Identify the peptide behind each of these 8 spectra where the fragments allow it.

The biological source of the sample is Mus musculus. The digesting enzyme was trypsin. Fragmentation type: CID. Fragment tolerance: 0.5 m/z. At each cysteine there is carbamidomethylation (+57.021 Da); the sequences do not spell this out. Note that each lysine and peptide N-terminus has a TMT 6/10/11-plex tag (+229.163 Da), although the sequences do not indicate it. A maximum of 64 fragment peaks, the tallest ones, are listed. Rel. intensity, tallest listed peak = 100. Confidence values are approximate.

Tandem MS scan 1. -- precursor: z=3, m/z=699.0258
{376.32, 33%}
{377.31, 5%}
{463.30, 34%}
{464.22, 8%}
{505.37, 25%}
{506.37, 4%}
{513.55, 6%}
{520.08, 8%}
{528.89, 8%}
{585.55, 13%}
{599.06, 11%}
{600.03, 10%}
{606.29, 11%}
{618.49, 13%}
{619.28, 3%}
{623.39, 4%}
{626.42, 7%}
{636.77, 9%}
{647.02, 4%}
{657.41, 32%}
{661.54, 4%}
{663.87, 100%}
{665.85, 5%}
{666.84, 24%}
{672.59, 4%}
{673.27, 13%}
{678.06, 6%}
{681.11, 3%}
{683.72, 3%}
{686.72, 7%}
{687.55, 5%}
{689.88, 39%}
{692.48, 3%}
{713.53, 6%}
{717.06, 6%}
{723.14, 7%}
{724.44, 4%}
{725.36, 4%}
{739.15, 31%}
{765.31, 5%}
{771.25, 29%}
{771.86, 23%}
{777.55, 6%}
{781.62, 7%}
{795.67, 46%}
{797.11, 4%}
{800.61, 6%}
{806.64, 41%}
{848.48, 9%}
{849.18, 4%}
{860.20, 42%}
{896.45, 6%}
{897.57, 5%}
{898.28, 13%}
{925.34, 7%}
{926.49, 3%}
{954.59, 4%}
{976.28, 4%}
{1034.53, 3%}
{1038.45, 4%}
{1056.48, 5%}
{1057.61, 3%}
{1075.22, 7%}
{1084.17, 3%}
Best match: HSEDAGVICDYLEK via the M+1 peak
Est. probability: 99%
Alternative assignments: n/a
Assigned peaks: [(376.32, "y1"), (377.31, "y1 isotope"), (463.30, "b7^2+"), (505.37, "y2"), (506.37, "y2 isotope"), (520.08, "b8^2+"), (585.55, "y7^2+"), (618.49, "y3"), (657.41, "b10^2+"), (739.15, "b11^2+"), (781.62, "y4"), (795.67, "b12^2+"), (860.20, "b13^2+"), (896.45, "y5"), (1056.48, "y6"), (1057.61, "y6 isotope")]

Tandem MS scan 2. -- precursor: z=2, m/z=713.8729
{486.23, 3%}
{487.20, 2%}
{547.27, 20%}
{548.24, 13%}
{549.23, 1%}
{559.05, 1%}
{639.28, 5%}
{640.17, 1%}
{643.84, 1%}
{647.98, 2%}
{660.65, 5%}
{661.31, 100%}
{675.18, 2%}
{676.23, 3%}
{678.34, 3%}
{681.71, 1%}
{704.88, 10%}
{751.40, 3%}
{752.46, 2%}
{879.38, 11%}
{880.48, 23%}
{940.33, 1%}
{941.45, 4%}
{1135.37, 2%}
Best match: QQPPAQPGTCI via the M+1 peak
Est. probability: 70%
Alternative assignments: n/a
Assigned peaks: [(486.23, "b2"), (547.27, "y5"), (675.18, "y6"), (751.40, "b5"), (752.46, "b5 isotope"), (879.38, "b6")]

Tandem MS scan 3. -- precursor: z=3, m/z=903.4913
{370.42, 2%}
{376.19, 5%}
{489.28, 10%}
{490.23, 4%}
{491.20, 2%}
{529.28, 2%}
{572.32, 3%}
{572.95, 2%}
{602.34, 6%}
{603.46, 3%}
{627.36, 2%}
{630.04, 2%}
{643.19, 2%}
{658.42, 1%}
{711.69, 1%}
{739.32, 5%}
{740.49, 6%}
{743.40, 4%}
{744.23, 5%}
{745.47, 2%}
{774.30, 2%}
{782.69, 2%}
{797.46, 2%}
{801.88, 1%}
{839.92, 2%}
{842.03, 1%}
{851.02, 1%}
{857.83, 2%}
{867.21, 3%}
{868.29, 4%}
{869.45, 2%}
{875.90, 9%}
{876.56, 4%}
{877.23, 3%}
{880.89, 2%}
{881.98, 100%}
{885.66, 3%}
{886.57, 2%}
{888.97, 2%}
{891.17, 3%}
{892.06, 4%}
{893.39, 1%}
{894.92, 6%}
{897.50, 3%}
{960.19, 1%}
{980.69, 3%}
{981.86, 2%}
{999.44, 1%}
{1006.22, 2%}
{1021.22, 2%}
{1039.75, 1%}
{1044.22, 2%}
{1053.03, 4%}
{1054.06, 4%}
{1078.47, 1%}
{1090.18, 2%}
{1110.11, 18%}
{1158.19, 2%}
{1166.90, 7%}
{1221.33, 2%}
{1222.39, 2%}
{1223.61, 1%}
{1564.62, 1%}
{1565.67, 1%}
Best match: VTVNTNM(+15.99)TDLNDYLQHILK via the M+2 peak
Est. probability: 75%
Alternative assignments: VTVN(+0.98)TNM(+15.99)TDLNDYLQHILK via the M+1 peak (20%); VTVNTN(+0.98)M(+15.99)TDLNDYLQHILK via the M+1 peak (5%)
Deamidation and a 13C precursor both add about 1 Da.
Assigned peaks, taking the likeliest candidate: [(376.19, "y1"), (489.28, "y2"), (490.23, "y2 isotope"), (529.28, "b3"), (572.32, "y7^2+"), (602.34, "y3"), (603.46, "y3 isotope"), (739.32, "y4"), (743.40, "y10^2+"), (744.23, "b5"), (980.69, "y6"), (981.86, "y6 isotope"), (1053.03, "b16^2+")]

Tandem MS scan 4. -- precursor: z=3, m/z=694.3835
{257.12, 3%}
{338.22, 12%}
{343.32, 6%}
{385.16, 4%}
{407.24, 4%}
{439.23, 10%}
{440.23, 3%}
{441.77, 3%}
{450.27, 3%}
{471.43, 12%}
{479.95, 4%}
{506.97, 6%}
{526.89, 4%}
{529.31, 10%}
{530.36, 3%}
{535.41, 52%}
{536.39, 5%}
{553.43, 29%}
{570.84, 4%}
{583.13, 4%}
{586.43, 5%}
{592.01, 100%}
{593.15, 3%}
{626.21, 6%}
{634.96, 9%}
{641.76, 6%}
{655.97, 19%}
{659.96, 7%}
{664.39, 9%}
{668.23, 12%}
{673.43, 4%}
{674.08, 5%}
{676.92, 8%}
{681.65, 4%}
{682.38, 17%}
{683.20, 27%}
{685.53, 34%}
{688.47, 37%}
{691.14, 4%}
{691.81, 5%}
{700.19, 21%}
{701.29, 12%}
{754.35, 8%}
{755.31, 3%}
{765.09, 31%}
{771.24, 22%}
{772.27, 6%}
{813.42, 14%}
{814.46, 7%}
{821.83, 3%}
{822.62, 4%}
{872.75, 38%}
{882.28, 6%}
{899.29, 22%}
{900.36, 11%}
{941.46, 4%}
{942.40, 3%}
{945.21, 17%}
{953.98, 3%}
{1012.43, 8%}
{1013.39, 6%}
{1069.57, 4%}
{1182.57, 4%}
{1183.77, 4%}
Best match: SLVGVQQQLQAFNTYR
Est. probability: 99%
Alternative assignments: n/a
Assigned peaks: [(338.22, "y2"), (439.23, "y3"), (440.23, "y3 isotope"), (450.27, "y7^2+"), (471.43, "b7^2+"), (506.97, "y8^2+"), (529.31, "b3"), (530.36, "b3 isotope"), (535.41, "b8^2+"), (553.43, "y4"), (570.84, "y9^2+"), (586.43, "b4"), (592.01, "b9^2+"), (634.96, "y10^2+"), (655.97, "b10^2+"), (682.38, "y5-H2O or b11-H2O^2+"), (683.20, "y5-NH3"), (685.53, "b5"), (688.47, "prec-H2O^3+"), (700.19, "y5"), (701.29, "y5 isotope"), (754.35, "y6-NH3"), (755.31, "y6-NH3 isotope"), (765.09, "b12^2+"), (771.24, "y6"), (772.27, "y6 isotope"), (813.42, "b6"), (814.46, "b6 isotope"), (872.75, "b14^2+"), (899.29, "y7"), (900.36, "y7 isotope"), (941.46, "b7"), (942.40, "b7 isotope"), (945.21, "b15-H2O^2+"), (953.98, "b15^2+"), (1012.43, "y8"), (1013.39, "y8 isotope"), (1069.57, "b8"), (1182.57, "b9")]

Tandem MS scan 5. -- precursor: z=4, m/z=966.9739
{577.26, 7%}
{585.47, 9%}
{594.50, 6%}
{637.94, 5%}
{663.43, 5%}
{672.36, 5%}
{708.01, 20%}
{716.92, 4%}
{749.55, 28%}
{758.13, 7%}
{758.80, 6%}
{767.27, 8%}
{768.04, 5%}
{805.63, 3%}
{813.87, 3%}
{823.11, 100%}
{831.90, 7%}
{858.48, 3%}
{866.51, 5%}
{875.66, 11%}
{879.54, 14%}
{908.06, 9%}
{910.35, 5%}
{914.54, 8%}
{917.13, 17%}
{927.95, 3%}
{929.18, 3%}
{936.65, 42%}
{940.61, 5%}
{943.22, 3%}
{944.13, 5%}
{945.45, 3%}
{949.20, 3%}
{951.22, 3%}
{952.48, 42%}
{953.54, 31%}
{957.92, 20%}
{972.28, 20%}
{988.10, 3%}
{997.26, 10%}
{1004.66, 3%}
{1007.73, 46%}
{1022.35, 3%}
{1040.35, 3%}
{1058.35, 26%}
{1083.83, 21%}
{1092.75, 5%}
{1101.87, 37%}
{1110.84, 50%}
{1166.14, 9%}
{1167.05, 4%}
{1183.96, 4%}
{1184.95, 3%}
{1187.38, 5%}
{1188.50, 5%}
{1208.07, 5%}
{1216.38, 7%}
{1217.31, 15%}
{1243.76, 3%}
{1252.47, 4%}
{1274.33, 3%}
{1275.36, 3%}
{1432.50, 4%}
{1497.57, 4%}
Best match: AYITCDSFSSATESTAANIFPVLEDHTSENK via the M+1 peak
Est. probability: 99%
Alternative assignments: n/a
Assigned peaks: [(577.26, "b3"), (749.55, "y11^2+"), (767.27, "b12^2+"), (823.11, "y12^2+"), (875.66, "b14^2+"), (879.54, "y13^2+"), (917.13, "b15-H2O^2+"), (936.65, "y14^2+"), (952.48, "b16-H2O^2+"), (972.28, "y15^2+"), (997.26, "b17^2+"), (1007.73, "y16^2+"), (1040.35, "b7"), (1058.35, "y17^2+"), (1101.87, "y18^2+"), (1110.84, "b19^2+"), (1166.14, "y19^2+"), (1188.50, "y8")]

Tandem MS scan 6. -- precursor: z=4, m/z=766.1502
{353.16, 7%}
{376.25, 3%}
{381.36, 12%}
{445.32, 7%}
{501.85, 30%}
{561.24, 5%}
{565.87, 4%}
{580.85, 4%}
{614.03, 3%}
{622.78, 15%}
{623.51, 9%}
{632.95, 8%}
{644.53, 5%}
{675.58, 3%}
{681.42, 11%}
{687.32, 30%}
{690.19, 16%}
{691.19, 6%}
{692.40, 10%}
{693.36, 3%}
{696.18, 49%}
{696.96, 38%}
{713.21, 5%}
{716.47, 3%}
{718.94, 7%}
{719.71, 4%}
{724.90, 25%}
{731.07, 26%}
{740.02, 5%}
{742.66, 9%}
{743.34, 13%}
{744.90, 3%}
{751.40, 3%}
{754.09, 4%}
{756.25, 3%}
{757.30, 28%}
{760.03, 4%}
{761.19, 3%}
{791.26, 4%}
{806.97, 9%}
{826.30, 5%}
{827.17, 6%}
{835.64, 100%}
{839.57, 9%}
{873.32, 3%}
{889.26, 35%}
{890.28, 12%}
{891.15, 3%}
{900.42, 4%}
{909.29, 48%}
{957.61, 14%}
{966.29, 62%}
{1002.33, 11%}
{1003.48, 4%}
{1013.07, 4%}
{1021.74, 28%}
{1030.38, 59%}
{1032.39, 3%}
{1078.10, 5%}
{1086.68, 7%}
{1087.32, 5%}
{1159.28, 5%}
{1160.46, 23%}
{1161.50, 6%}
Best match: EAMEAQIQNFGQTPSQLLIEPHPPR via the M+1 peak
Est. probability: 90%
Alternative assignments: n/a
Assigned peaks: [(381.36, "b5^2+"), (501.85, "b7^2+"), (561.24, "b3"), (622.78, "b9^2+"), (687.32, "y18^3+"), (690.19, "b4"), (691.19, "b4 isotope"), (692.40, "y12^2+"), (696.18, "b10^2+"), (724.90, "y19^3+ or b11^2+"), (742.66, "y13^2+"), (806.97, "y14^2+"), (835.64, "y15^2+"), (839.57, "b13^2+"), (889.26, "b6"), (890.28, "b6 isotope"), (909.29, "y16^2+"), (966.29, "y17^2+"), (1002.33, "b7"), (1003.48, "b7 isotope"), (1030.38, "y18^2+"), (1086.68, "y19^2+")]

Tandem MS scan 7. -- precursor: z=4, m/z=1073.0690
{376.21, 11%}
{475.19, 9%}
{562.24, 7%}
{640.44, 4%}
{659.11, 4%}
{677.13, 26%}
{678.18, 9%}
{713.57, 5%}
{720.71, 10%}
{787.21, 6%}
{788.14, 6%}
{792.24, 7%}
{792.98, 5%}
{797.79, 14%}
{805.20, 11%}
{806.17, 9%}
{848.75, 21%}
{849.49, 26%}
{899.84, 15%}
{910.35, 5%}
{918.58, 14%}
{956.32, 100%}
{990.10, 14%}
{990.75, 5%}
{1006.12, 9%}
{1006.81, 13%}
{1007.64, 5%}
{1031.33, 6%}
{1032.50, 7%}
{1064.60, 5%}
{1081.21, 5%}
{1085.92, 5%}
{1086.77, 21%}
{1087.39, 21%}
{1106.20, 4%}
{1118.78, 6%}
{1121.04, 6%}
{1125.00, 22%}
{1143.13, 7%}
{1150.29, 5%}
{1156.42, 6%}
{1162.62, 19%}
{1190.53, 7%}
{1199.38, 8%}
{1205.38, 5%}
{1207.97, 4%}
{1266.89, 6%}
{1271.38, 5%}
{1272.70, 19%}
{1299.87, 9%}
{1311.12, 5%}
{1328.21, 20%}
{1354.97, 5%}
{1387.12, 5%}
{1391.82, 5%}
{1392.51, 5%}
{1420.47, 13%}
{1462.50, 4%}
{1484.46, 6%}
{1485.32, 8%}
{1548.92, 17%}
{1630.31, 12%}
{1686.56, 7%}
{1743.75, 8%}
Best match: IDEPLEGSEDRIITITGTQDQIQNAQYLLQN(+0.98)SVK
Est. probability: 85%
Alternative assignments: n/a
Assigned peaks: [(376.21, "y1"), (475.19, "y2"), (562.24, "y3"), (677.13, "y4"), (678.18, "y4 isotope"), (792.24, "b12^2+"), (805.20, "y5"), (848.75, "b13^2+"), (899.84, "b14^2+"), (918.58, "y6"), (956.32, "b15^2+"), (1006.81, "b16^2+"), (1199.38, "b9"), (1271.38, "b21^2+"), (1391.82, "b23^2+"), (1484.46, "b25^2+"), (1630.31, "b27^2+"), (1686.56, "b28^2+")]

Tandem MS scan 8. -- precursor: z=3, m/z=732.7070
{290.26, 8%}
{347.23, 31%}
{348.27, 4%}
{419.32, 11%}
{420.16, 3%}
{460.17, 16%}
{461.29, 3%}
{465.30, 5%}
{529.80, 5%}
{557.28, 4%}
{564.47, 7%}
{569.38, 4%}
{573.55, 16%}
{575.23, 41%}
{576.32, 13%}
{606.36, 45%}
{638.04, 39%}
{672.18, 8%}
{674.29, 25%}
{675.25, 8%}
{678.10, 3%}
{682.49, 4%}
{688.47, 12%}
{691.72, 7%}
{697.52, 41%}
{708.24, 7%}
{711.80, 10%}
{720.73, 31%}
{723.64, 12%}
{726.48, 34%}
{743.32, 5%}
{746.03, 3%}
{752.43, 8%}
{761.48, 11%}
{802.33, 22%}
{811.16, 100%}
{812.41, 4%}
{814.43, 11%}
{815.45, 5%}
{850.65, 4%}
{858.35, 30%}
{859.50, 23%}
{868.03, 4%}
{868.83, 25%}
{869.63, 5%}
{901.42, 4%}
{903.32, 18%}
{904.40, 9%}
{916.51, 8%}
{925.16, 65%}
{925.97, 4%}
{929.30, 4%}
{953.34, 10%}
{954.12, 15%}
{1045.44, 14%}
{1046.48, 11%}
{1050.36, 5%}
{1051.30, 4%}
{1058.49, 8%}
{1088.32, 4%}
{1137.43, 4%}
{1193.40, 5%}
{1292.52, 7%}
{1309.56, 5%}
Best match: IDTIAADESFTQVDIGDR via the M+1 peak
Est. probability: 99%
Alternative assignments: n/a
Assigned peaks: [(347.23, "y3"), (460.17, "y4"), (461.29, "y4 isotope"), (557.28, "y5-H2O"), (569.38, "y10^2+"), (573.55, "b9^2+"), (575.23, "y5"), (576.32, "y5 isotope"), (638.04, "b10-H2O^2+"), (674.29, "y6"), (675.25, "y6 isotope"), (688.47, "b11-H2O^2+"), (691.72, "y12^2+"), (697.52, "b11^2+"), (726.48, "prec-H2O^3+"), (743.32, "b5"), (752.43, "b12-H2O^2+"), (761.48, "b12^2+"), (802.33, "y7"), (811.16, "b13^2+"), (814.43, "b6"), (815.45, "b6 isotope"), (868.83, "b14^2+"), (903.32, "y8"), (904.40, "y8 isotope"), (925.16, "b15^2+"), (953.34, "b16^2+"), (1050.36, "y9"), (1051.30, "y9 isotope"), (1058.49, "b8"), (1137.43, "y10"), (1292.52, "b10")]